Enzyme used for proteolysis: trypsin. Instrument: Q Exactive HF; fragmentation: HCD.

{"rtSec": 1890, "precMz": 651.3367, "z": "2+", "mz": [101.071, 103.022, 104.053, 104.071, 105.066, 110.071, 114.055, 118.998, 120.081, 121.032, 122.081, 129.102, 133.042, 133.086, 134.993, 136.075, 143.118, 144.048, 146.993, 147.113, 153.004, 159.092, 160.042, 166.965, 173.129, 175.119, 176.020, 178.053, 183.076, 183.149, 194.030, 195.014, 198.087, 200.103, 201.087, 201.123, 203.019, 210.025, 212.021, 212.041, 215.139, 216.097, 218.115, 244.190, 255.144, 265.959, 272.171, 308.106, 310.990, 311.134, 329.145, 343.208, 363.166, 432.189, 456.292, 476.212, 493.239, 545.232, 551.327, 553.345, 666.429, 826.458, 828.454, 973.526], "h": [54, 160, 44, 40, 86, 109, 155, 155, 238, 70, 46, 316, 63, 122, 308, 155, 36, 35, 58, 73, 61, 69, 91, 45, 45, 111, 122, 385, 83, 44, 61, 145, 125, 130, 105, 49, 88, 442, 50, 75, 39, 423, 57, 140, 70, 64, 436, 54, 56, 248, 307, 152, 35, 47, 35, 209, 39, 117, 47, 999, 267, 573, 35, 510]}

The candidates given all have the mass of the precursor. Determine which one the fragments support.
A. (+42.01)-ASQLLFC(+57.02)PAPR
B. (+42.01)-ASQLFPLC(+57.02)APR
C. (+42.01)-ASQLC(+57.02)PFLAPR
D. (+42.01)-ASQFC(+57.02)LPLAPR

D

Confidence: firm, 99%
Annotated peaks: y1 (175.119); y2 (272.171); y3 (343.208); y4 (456.292); y5 (553.345); y6 (666.429); y7 (826.458); y8 (973.526); b1 (114.055); b2 (201.087); b3 (329.145); b4 (476.212); y2-NH3 (255.144); b2-H2O (183.076); b3-H2O (311.134); internal SQ-H2O (198.087); internal SQ (216.097); internal FC(+57.02) (308.106); internal SQF (363.166); imm Q (101.071); imm F (120.081); imm C(cam) (133.042)